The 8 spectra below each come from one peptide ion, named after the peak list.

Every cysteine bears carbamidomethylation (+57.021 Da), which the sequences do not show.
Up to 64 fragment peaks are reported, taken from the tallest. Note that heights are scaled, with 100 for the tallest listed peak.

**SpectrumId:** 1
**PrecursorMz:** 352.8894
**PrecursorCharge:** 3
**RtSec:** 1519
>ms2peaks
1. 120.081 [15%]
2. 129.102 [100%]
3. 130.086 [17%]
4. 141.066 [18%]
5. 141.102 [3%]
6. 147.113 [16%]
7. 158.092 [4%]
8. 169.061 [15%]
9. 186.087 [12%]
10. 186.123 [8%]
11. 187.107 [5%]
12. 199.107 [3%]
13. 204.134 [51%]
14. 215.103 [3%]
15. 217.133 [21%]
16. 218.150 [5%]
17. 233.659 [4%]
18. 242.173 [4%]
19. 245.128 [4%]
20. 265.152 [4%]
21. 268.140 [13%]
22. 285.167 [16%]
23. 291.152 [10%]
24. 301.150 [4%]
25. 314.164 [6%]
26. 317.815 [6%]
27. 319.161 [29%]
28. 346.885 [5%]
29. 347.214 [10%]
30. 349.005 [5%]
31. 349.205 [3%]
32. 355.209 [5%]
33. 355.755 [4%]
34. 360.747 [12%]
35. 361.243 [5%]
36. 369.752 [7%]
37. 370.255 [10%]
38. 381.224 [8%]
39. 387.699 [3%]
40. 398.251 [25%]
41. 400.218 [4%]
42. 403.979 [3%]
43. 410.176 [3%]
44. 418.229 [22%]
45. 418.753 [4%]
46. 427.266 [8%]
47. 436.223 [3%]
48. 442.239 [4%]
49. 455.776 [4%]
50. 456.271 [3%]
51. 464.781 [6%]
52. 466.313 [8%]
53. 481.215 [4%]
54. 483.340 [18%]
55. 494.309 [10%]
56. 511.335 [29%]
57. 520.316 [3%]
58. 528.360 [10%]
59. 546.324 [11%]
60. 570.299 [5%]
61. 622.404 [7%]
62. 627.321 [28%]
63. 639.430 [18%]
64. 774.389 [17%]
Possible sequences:
#1 QRLIKVDGK (confident, 99%)
Share of listed intensity explained: 66% | Cleavages seen: 7 of 8 | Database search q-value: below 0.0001 | From protein: 40S ribosomal protein S4 (LOC113495374, A0A7E5VNH5) | Measured neutral mass: 1055.646 Da | Stretches of unproven order: Q1-R2
Assigned peaks: 129.10 (y1-H2O), 130.09 (y1-NH3), 147.11 (y1), 186.12 (y2-H2O), 187.11 (y2-NH3), 204.13 (y2), 215.10 (internal-VD), 265.15 (y5-NH3^2), 268.14 (b2-NH3), 285.17 (b2), 301.15 (y3-H2O), 319.16 (y3), 346.89 (parent-H2O^3), 347.21 (parent-NH3^3), 360.75 (b6-H2O^2), 361.24 (b6-NH3^2), 369.75 (b6^2), 370.26 (a3), 381.22 (b3-NH3), 398.25 (b3), 400.22 (y4-H2O), 418.23 (y4), 418.75 (b7-NH3^2), 427.27 (b7^2), 455.78 (b8^2), 483.34 (a4), 494.31 (b4-NH3), 511.34 (b4), 546.32 (y5), 622.40 (b5-NH3), 639.43 (b5)

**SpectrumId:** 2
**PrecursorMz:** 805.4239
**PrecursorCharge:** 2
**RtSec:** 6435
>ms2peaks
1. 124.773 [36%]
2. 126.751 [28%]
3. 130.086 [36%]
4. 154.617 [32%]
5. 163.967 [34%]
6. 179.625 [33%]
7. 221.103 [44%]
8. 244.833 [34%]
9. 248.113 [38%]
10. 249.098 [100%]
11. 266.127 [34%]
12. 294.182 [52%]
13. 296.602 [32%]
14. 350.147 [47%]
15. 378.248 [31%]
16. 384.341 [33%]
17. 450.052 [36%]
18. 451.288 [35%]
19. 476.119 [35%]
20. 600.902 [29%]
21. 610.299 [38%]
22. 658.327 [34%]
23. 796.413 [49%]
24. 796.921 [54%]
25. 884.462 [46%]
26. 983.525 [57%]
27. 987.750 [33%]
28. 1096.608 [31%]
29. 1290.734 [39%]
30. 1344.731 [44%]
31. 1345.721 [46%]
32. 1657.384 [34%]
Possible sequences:
#1 QHTFLVNLFTDFK (probable, 90%)
Share of listed intensity explained: 49% | Cleavages seen: 5 of 12 | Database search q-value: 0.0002 | From protein: Eukaryotic translation initiation factor 3 subunit B (LOC113494682, A0A7E5VL21) | Measured neutral mass: 1608.833 Da | Stretches of unproven order: Q1-H2, T3-F4, N7-D11, F12-K13
Assigned peaks: 130.09 (y1-NH3), 248.11 (b2-H2O), 249.10 (b2-NH3), 266.13 (b2), 294.18 (y2), 350.15 (b3-NH3), 610.30 (b5-NH3), 796.41 (parent-H2O^2), 796.92 (parent-NH3^2), 884.46 (y7), 983.53 (y8), 1096.61 (y9), 1344.73 (y11)

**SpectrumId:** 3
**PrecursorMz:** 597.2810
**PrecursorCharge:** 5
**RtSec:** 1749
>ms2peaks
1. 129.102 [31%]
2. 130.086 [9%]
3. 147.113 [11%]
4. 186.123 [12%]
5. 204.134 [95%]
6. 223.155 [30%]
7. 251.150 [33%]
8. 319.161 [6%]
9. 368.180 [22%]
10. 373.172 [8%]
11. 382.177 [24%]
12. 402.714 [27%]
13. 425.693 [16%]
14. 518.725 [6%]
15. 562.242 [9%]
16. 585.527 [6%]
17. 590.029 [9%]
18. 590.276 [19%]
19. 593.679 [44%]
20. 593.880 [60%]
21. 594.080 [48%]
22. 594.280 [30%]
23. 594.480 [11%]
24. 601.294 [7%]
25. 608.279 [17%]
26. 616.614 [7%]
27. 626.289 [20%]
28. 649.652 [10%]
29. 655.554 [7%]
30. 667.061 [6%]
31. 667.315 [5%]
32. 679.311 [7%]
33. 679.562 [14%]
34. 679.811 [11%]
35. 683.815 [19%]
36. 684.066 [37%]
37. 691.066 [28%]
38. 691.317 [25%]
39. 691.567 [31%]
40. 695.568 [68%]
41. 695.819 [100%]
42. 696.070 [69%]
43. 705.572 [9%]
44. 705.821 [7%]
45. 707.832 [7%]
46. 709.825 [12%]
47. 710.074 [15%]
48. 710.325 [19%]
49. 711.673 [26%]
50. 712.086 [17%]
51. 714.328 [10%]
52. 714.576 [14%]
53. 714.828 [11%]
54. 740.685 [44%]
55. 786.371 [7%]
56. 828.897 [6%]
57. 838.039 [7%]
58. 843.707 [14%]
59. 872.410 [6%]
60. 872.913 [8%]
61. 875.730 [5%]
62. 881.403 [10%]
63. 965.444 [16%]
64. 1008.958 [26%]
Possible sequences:
#1 HLNSSSHSGESPVREGGETTETRVEDGK (probable, 90%)
Share of listed intensity explained: 48% | Cleavages seen: 11 of 27 | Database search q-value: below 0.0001 | From protein: Sin3 histone deacetylase corepressor complex component SDS3 isoform X1 (LOC113508796, A0A7E5X3A2) | Measured neutral mass: 2981.369 Da | Stretches of unproven order: H1-L2, N3-S6, G9-E10, P12-E18, T19-E21, T22-E25
Assigned peaks: 129.10 (y1-H2O), 130.09 (y1-NH3), 147.11 (y1), 186.12 (y2-H2O), 204.13 (y2), 223.16 (a2), 251.15 (b2), 319.16 (y3), 373.17 (b7-H2O^2), 382.18 (b7^2), 402.71 (y7^2), 425.69 (b8^2), 518.73 (b10^2), 562.24 (b11^2), 593.68 (parent-H2O^5), 593.88 (parent-NH3^5), 594.08 (parent-NH3^5 M+1), 594.28 (parent-NH3^5 M+2), 594.48 (parent-NH3^5 M+3), 608.28 (b6-H2O), 616.61 (b18^3), 626.29 (b6), 649.65 (y18^3), 711.67 (y20^3), 740.69 (y21^3), 786.37 (y22^3)

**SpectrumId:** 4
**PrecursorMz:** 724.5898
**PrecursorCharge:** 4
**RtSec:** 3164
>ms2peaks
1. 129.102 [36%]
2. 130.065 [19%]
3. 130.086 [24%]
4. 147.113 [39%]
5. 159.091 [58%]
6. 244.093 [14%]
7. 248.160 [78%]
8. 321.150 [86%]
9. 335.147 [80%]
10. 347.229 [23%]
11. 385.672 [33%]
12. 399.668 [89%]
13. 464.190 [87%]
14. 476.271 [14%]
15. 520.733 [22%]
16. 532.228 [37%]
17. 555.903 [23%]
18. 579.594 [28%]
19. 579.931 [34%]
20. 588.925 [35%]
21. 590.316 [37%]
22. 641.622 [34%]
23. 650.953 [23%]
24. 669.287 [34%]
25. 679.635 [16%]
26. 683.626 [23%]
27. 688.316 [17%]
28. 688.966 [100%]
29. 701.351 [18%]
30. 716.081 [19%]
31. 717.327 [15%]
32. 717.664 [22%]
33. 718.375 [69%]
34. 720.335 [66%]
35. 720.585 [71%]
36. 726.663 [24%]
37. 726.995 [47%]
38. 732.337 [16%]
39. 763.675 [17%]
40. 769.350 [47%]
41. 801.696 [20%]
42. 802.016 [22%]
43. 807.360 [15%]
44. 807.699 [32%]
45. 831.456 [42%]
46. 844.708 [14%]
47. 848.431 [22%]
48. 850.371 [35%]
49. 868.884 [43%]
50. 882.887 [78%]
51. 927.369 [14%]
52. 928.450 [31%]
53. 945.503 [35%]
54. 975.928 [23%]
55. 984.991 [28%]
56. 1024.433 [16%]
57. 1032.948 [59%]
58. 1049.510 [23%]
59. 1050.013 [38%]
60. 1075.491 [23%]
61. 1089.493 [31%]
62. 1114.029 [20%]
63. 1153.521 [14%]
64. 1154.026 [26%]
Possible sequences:
#1 CRSQHEELCHRDGVWNLQNEVTK (confident, 99%)
Share of listed intensity explained: 78% | Cleavages seen: 16 of 22 | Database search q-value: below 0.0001 | From protein: Pre-mRNA-processing-splicing factor 8 (LOC113502029, A0A7E5WFK0) | Measured neutral mass: 2894.330 Da | Stretches of unproven order: C1-Q4, H10-G13
Assigned peaks: 129.10 (y1-H2O), 130.09 (y1-NH3), 147.11 (y1), 159.09 (imm(W)), 244.09 (internal-NE), 248.16 (y2), 335.15 (b5^2), 347.23 (y3), 399.67 (b6^2), 464.19 (b7^2), 476.27 (y4), 520.73 (b8^2), 532.23 (b4), 555.90 (b13^3), 588.93 (b14^3), 590.32 (y5), 650.95 (b15^3), 669.29 (b5), 688.97 (b16^3), 701.35 (y6-NH3), 718.38 (y6), 720.34 (parent-NH3^4), 720.59 (parent-NH3^4 M+1), 726.66 (b17^3), 727.00 (b17^3 M+1), 769.35 (b18^3), 807.36 (b19^3), 807.70 (b19^3 M+1), 831.46 (y7), 848.43 (y14^2), 850.37 (b20^3), 882.89 (b14^2), 927.37 (b7), 928.45 (y15^2), 945.50 (y8), 975.93 (b15^2), 984.99 (y16^2), 1024.43 (b16-NH3^2), 1032.95 (b16^2), 1049.51 (y17^2), 1050.01 (y17^2 M+1), 1089.49 (b17^2), 1114.03 (y18^2), 1153.52 (b18^2), 1154.03 (b18^2 M+1)

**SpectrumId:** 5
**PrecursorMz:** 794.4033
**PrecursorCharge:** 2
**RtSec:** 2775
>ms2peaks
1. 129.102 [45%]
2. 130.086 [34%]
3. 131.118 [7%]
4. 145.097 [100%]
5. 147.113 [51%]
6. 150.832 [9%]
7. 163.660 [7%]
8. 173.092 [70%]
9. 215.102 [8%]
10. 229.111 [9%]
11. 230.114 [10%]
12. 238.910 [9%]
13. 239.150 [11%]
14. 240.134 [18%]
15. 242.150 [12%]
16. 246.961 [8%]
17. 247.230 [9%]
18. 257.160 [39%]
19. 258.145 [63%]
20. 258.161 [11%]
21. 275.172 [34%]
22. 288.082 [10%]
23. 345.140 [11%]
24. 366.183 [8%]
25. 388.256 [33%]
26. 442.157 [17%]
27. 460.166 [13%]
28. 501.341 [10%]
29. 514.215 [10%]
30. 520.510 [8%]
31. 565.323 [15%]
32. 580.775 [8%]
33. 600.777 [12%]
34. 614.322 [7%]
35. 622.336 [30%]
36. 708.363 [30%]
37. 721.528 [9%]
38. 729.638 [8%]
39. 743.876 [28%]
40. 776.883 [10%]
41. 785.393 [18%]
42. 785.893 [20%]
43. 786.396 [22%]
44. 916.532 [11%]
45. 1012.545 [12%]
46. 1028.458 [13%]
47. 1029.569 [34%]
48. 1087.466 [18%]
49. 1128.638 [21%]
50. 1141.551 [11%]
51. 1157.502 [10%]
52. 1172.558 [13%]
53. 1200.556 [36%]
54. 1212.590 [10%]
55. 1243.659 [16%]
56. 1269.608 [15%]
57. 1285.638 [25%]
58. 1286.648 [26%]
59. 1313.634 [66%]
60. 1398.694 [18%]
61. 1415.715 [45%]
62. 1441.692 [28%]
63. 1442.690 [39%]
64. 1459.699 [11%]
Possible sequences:
#1 TAGDDVNERELLQK (confident, 99%)
Share of listed intensity explained: 81% | Cleavages seen: 10 of 13 | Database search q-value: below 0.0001 | From protein: Rho guanine nucleotide exchange factor 28 (LOC113495890, A0A7E5VQY6) | Measured neutral mass: 1586.792 Da | Stretches of unproven order: N7-E10
Assigned peaks: 129.10 (y1-H2O), 130.09 (y1-NH3), 145.10 (a2), 147.11 (y1), 173.09 (b2), 215.10 (internal-DV), 230.11 (b3), 242.15 (internal-LQ), 257.16 (y2-H2O), 258.15 (y2-NH3), 275.17 (y2), 288.08 (internal-GDD), 345.14 (b4), 388.26 (y3), 442.16 (b5-H2O), 460.17 (b5), 501.34 (y4), 600.78 (b11^2), 622.34 (y10^2), 708.36 (y12^2), 743.88 (y13^2), 785.39 (parent-H2O^2), 785.89 (parent-NH3^2), 786.40 (parent-NH3^2 M+1), 1012.55 (y8-NH3), 1029.57 (y8), 1087.47 (b10), 1128.64 (y9), 1172.56 (a11), 1200.56 (b11), 1243.66 (y10), 1285.64 (a12), 1286.65 (a12 M+1), 1313.63 (b12), 1398.69 (y12-NH3), 1415.72 (y12), 1441.69 (b13), 1442.69 (b13 M+1)

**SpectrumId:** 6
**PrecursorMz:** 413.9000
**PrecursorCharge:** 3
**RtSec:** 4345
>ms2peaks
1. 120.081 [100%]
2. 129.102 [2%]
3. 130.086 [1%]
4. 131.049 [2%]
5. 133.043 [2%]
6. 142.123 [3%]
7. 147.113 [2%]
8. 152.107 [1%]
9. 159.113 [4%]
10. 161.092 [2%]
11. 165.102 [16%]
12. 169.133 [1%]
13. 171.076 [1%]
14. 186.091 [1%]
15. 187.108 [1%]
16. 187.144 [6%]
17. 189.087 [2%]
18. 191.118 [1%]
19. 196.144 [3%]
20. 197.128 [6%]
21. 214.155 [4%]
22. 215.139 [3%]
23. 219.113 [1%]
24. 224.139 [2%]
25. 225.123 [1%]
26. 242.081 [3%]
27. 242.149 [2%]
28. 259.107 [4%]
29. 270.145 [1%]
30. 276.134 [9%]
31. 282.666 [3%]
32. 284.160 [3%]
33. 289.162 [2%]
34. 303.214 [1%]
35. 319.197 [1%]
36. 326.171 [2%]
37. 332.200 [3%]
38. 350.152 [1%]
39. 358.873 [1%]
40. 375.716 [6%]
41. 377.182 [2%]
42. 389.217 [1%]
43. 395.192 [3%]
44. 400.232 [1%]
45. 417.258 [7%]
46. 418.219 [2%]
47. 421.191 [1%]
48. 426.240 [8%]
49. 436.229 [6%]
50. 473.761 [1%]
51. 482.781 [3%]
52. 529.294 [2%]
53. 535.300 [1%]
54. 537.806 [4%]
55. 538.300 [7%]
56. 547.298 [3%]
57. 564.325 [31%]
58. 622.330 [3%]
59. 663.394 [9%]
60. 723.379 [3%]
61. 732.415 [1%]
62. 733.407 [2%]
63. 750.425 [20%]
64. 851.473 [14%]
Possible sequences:
#1 FQLTSVFNRK (confident, 99%)
Share of listed intensity explained: 79% | Cleavages seen: 8 of 9 | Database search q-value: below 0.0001 | Measured neutral mass: 1238.678 Da | Stretches of unproven order: F1-Q2
Assigned peaks: 120.08 (imm(F)), 129.10 (y1-H2O), 130.09 (y1-NH3), 147.11 (y1), 159.11 (internal-SV-CO), 161.09 (internal-TS-CO), 171.08 (internal-TS-H2O), 187.11 (internal-SV), 187.14 (internal-LT-CO), 189.09 (internal-TS), 197.13 (internal-LT-H2O), 214.16 (internal-QL-CO), 215.14 (internal-LT), 242.15 (internal-QL), 259.11 (b2-NH3), 276.13 (b2), 282.67 (y4^2), 303.21 (y2), 332.20 (y5^2), 375.72 (y6^2), 389.22 (b3), 400.23 (y3-NH3), 417.26 (y3), 418.22 (internal-FNR), 426.24 (y7^2), 482.78 (y8^2), 537.81 (y9-H2O^2), 538.30 (y9-NH3^2), 547.30 (b9^2), 564.33 (y4), 663.39 (y5), 732.42 (y6-H2O), 750.43 (y6), 851.47 (y7)

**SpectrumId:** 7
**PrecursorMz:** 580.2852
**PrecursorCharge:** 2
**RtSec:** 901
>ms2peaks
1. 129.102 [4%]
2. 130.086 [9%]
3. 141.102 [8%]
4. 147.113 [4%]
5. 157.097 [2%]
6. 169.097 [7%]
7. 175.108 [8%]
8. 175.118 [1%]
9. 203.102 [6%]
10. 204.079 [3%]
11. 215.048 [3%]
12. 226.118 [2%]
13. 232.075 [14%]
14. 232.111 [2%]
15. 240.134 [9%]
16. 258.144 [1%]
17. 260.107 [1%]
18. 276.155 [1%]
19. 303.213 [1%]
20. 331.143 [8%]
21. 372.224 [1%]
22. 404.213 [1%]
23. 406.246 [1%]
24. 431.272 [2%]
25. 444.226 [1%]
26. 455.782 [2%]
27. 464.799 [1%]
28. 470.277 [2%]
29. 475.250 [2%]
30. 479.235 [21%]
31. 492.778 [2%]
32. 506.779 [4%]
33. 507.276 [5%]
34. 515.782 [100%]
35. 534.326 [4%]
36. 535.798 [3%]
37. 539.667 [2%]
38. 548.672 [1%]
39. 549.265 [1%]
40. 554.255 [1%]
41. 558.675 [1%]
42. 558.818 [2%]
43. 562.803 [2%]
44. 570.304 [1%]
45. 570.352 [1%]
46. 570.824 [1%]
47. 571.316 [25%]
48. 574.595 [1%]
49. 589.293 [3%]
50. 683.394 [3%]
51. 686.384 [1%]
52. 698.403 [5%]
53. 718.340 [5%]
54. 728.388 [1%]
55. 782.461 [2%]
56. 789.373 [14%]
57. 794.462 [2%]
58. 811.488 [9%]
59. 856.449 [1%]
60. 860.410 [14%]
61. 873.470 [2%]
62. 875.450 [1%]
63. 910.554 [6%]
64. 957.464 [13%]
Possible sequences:
#1 TTPAAENAQEK (confident, 99%)
Share of listed intensity explained: 32% | Cleavages seen: 9 of 10 | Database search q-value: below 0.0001 | From protein: ubiquitinyl hydrolase 1 (LOC113498786, A0A7E5W283) | Measured neutral mass: 1158.556 Da | Stretches of unproven order: none
Assigned peaks: 129.10 (y1-H2O), 130.09 (y1-NH3), 147.11 (y1), 175.11 (a2), 203.10 (b2), 240.13 (internal-PAA), 258.14 (y2-H2O), 276.16 (y2), 404.21 (y3), 475.25 (y4), 479.24 (y9^2), 554.26 (internal-PAAENA), 589.29 (y5), 718.34 (y6), 789.37 (y7), 860.41 (y8), 957.46 (y9)

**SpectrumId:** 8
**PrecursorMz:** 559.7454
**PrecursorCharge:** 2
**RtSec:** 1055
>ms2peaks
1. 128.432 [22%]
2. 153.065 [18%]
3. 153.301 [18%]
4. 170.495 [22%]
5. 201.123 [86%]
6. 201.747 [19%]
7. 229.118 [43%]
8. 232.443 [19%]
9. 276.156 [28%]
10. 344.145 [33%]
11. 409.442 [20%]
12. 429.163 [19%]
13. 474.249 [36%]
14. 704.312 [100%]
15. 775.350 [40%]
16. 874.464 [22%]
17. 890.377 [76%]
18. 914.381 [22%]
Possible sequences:
#1 VEDAPDSEEK (probable, 90%)
Share of listed intensity explained: 66% | Cleavages seen: 4 of 9 | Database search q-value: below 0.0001 | From protein: Zinc finger protein Xfin-like (LOC113492953, A0A7E5VE32) | Measured neutral mass: 1117.476 Da | Stretches of unproven order: V1-E2, P5-E8, E9-K10
Assigned peaks: 201.12 (a2), 229.12 (b2), 276.16 (y2), 344.15 (b3), 429.16 (internal-PDSE), 704.31 (y6), 775.35 (y7), 890.38 (y8)

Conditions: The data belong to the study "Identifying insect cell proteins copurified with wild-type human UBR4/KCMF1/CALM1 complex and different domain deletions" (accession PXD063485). Sample: Trichoplusia ni. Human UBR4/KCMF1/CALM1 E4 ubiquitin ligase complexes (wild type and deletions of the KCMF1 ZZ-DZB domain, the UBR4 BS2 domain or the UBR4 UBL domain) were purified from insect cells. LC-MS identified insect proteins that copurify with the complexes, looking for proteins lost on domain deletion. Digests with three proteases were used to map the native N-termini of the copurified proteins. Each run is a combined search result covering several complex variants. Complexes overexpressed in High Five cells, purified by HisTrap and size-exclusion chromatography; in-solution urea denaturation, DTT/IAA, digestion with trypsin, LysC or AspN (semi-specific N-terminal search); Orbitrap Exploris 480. The sample: strain: High Five cells; material: purified recombinant human UBR4/KCMF1/CALM1 complex with copurified insect proteins; extract: HisTrap affinity and size-exclusion purification. Proteins were proteolysed with trypsin. The instrument was Orbitrap Exploris 480, and the fragmentation method was HCD.